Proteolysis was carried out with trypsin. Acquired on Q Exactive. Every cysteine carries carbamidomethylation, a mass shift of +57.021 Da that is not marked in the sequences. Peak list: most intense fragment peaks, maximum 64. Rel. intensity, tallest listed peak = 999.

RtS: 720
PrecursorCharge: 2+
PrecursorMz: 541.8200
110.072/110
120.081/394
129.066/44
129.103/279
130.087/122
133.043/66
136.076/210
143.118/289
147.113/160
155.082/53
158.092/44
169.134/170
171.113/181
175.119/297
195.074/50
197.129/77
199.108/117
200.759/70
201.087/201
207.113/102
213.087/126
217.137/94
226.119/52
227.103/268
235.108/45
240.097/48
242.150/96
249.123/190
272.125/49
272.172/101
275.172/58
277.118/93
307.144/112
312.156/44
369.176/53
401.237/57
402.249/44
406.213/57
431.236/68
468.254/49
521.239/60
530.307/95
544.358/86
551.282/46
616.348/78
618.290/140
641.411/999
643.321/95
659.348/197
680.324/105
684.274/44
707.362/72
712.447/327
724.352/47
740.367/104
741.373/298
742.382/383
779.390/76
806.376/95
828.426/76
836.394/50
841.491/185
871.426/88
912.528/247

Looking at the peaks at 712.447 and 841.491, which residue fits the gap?
The two peaks differ by 129.044; this matches glutamate (E), residue mass 129.043.

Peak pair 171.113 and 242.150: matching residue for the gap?
Difference 71.037, in line with alanine (A) (residue mass 71.037).

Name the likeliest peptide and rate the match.
GLAEAPGAIKR
Estimated confidence: 0.99

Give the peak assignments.
175.119 → y1
544.358 → y5
641.411 → y6
712.447 → y7
841.491 → y8
912.528 → y9
171.113 → b2
242.150 → b3
158.092 → y1-NH3
143.118 → a2
226.119 → internal-APG
272.125 → internal-AEA
369.176 → internal-AEAP

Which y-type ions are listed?
y1, y5, y6, y7, y8 and y9.

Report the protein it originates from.
Longitudinals lacking protein-like (725311, A0A7M7IGU8), residues 115 to 125.

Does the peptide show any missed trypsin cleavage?
1: after K10.